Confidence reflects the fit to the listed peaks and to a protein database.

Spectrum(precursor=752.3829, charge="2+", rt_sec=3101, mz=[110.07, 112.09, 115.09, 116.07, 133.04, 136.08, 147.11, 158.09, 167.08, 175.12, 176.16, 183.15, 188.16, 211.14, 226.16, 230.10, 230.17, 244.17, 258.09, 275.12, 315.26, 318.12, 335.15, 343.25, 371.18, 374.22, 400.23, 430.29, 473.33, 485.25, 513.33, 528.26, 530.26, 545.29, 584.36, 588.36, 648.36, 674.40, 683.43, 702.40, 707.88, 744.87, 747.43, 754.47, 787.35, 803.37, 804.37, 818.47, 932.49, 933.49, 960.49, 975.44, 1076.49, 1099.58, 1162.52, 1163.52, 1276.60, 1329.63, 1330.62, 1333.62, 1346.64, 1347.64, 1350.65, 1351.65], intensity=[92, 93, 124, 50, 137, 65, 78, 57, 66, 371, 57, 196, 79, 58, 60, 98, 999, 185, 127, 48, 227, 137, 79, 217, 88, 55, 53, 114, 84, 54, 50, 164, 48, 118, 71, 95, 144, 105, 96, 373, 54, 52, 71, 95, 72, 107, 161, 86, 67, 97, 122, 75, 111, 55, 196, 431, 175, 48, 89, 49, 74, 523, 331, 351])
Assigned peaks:
- 175.12: y1+ +R
- 335.15: y2+ +C[+57.0215]
- 545.29: y4+ +PI
- 343.25: b1+ +[+229.1629]-I
- 430.29: b2+ +S
- 588.36: b4+ +TG
- 702.40: b5+ +N
- 158.09: y1-NH3+
- 318.12: y2-NH3+
- 528.26: y4-NH3+
- 513.33: b3-H2O+
- 315.26: a1+
- 674.40: a5+
- 371.18: internal-C[+57.0215]PI
- 112.09: imm R-NH3
- 133.04: imm C(cam)
- 230.17: tag ion
Suggested sequence: [+229.1629]-ISTGNPC[+57.0215]PIC[+57.0215]R
Estimated probability: 0.99
Elemental formula: C59[13C]4H107N18[15N]O19S2 | Theoretical neutral mass: 1502.7537 Da | Intensity explained: 38% | Cleavages seen: 7 of 10 | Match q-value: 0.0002 | Organism: Drosophila melanogaster | Precursor neutral mass: 1502.751 Da | Stretches of unproven order: T3-G4, P6-C7, P8-I9

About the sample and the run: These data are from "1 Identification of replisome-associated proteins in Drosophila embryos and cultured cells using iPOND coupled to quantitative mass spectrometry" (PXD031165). The sample was taken from Drosophila melanogaster. Sample details: extract: iPOND streptavidin pull-down of EdU-labelled nascent chromatin; multiplexed conditions: EdU pulse and thymidine chase replicates. Proteins were proteolysed with trypsin. The experiment used HCD for fragmentation.